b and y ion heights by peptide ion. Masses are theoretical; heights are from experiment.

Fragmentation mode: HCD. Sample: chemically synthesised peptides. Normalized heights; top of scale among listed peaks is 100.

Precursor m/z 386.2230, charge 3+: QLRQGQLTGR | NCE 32
333.1881   100 y3
446.2722   52 y4
175.1190   33 y1
583.3311   29 b5
232.1404   26 y2
458.2596   22 y8^2
514.8016   18 y9^2
398.2510   11 b3
711.3896   6 b6
631.3522   5 y6
292.1692   5 b5^2
759.4108   4 y7
574.3307   4 y5
167.0977   2 y3^2
526.3096   1 b4
491.7751   1 b9^2
199.6292   1 b3^2
242.1499   1 b2
223.6397   1 y4^2

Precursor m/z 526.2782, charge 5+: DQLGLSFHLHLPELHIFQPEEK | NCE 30
701.0337   100 y17^3
683.8537   90 y11^2
757.7355   87 y19^3
244.0928   81 b2
502.2508   74 y4
777.3777   43 y6
890.4618   29 y7
623.0002   29 y15^3
738.7284   25 y18^3
865.4672   22 y14^2
514.2640   21 y8^2
570.8060   20 y9^2
147.1128   19 y1
740.3958   18 y12^2
276.1554   18 y2
808.9252   16 y13^2
672.0230   15 y16^3
456.2382   14 y11^3
1027.5208   12 y8
251.6290   6 y4^2
630.3093   5 y5
357.1768   5 b3
1366.7002   5 y11

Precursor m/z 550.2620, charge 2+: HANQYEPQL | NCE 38
451.2048   100 b4
743.3107   70 b6
357.2133   57 y3
209.1033   54 b2
614.2681   51 b5
323.1462   25 b3
260.1605   17 y2
132.1019   15 y1
307.6377   3 b5^2
840.3635   2 b7
372.1590   1 b6^2
968.4221   1 b8

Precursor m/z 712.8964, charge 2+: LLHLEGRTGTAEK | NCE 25
599.8124   100 y11^2
639.8437   34 b12^2
364.2343   27 b3
1061.5586   24 y10
948.4745   21 y9
656.3544   13 y12^2
477.3184   10 b4
606.3610   10 b5
819.4319   9 y8
147.1128   8 y1
276.1554   8 y2
1149.6375   7 b11
1278.6801   7 b12

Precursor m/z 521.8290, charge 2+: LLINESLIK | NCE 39
816.4825   100 y7
227.1754   94 b2
703.3985   91 y6
260.1969   49 y2
460.3130   49 y4
147.1128   41 y1
589.3555   28 y5
373.2809   25 y3
929.5666   21 y8
670.3770   9 b6
340.2595   1 b3

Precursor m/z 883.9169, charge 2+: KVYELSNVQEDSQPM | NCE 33
247.1111   100 y2
933.5040   11 b8
633.3607   6 b5
1520.7228   5 b13
834.4356   5 b7
1061.5626   5 b9
150.0583   4 y1
1305.6321   3 b11
520.2766   3 b4
720.3926   3 b6
1190.6052   2 b10
1392.6642   2 b12
391.2340   2 b3
467.2556   1 b8^2
228.1707   1 b2
595.8062   1 b10^2
375.1697   1 y3

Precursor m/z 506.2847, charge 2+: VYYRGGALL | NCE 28
767.3835   100 b7
749.4304   96 y7
880.4676   87 b8
132.1019   42 y1
912.4938   40 y8
245.1860   14 y2
263.1390   11 b2
586.3671   6 y6
696.3464   4 b6
582.3035   4 b4
384.1954   4 b7^2
456.7505   1 y8^2
440.7374   1 b8^2
320.1661   1 b5^2

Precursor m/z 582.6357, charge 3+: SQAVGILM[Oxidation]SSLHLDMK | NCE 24
765.9045   100 y14^2
680.8518   68 y12^2
216.0979   64 b2
730.3860   46 y13^2
287.1350   46 b3
595.7990   22 y10^2
278.1533   21 y2
386.2034   11 b4
652.3411   9 y11^2
930.4713   7 y8
539.2570   7 y9^2
147.1128   7 y1
1190.5908   6 y10
1077.5067   6 y9
643.3232   6 y5
393.1802   3 y3
556.3090   2 b6
506.2643   2 y4

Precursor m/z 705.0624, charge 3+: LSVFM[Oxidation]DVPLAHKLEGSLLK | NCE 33
653.3981   100 y12^2
201.1234   67 b2
760.4457   51 y14^2
907.4977   48 y16^2
1305.7889   45 y12
833.9634   45 y15^2
702.9323   39 y13^2
147.1128   30 y1
759.4611   23 y7
260.1969   21 y2
1024.6150   21 y9
517.3344   16 y5
887.5560   16 y8
512.8111   15 y9^2
1000.5479   13 y18^2
646.3770   12 y6
548.3297   12 y10^2
300.1918   11 b3
1095.6521   10 y10
187.1441   10 y3^2
957.0319   10 y17^2
447.2602   5 b4
373.2809   4 y3
604.8717   3 y11^2
1018.5278   3 b9
1519.8843   3 y14
927.4951   3 b17^2
709.3225   3 b6
444.2816   3 y8^2
808.3909   2 b7